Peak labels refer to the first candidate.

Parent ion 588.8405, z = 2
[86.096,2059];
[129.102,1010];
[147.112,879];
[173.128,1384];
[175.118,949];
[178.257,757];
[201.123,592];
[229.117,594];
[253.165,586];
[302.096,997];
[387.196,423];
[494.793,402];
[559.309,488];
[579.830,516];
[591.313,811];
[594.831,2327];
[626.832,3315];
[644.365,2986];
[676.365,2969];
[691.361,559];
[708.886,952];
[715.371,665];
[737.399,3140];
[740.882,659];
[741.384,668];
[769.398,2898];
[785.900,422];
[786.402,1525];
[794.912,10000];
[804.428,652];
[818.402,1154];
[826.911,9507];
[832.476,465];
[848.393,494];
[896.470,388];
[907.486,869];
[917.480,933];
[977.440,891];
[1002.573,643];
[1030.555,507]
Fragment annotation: L/I immonium 86.096, y1-H2O 129.102, y1 147.112, b2-NH3 253.165, precursor-H2O++ 579.830, y9 907.486, b9 917.480, a10 1002.573, b10 1030.555
Likeliest peptide: LRPTAGYTGLK, probability 0.90
Monoisotopic mass: 1175.6663 Da
Matched intensity: 13%
Observed mass: 1175.666 Da
Order not fixed by the main ion series: L1-R2, P3-G9

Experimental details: Experimental condition: organism: Saccharomyces cerevisiae. Cleavage enzyme: trypsin. Precursor fragmentation: HCD.